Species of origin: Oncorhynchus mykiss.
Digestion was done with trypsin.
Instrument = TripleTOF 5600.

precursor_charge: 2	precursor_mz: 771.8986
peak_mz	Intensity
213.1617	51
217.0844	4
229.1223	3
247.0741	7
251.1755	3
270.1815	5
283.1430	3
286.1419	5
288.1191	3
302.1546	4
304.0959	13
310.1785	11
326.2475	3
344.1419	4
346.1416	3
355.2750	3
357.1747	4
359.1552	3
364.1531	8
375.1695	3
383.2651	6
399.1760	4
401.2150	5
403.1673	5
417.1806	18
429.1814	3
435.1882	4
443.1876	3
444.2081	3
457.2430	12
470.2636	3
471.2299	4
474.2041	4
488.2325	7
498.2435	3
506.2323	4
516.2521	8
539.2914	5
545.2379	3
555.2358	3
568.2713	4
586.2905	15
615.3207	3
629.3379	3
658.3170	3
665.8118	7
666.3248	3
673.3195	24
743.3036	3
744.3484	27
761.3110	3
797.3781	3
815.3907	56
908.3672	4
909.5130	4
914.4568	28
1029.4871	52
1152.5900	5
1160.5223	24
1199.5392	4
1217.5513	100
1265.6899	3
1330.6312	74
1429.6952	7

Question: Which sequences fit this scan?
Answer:
#1 IVIGMDVAASEFYK (near certain, 99%)

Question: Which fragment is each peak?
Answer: y2 at 310.1785 | y3 at 457.2430 | y4 at 586.2905 | y5 at 673.3195 | y6 at 744.3484 | y7 at 815.3907 | y8 at 914.4568 | y9 at 1029.4871 | y10 at 1160.5223 | y11 at 1217.5513 | y12 at 1330.6312 | y12^2 at 665.8118 | y13 at 1429.6952 | b2 at 213.1617 | b3 at 326.2475 | b4 at 383.2651 | b6 at 629.3379 | y4-H2O at 568.2713 | y7-H2O at 797.3781 | y11-H2O at 1199.5392 | MD internal at 247.0741 | VIG internal at 270.1815 | DVA internal at 286.1419 | ASE internal at 288.1191 | IGM internal at 302.1546 | GMD internal at 304.0959 | MDV internal at 346.1416 | DVAA internal at 357.1747 | AASE internal at 359.1552 | GMDV internal at 403.1673 | IGMD internal at 417.1806 | ASEF internal at 435.1882

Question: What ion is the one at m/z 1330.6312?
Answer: Peak at m/z 1330.6312, assigned y12: the last 12 residues (IGMDVAASEFYK), charge 1+.

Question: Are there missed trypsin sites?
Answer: Zero missed sites.

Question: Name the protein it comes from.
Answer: phosphopyruvate hydratase (LOC110491163, A0A8C7UBX4), residues 332 to 345 (other genes whose proteins hold it: 2).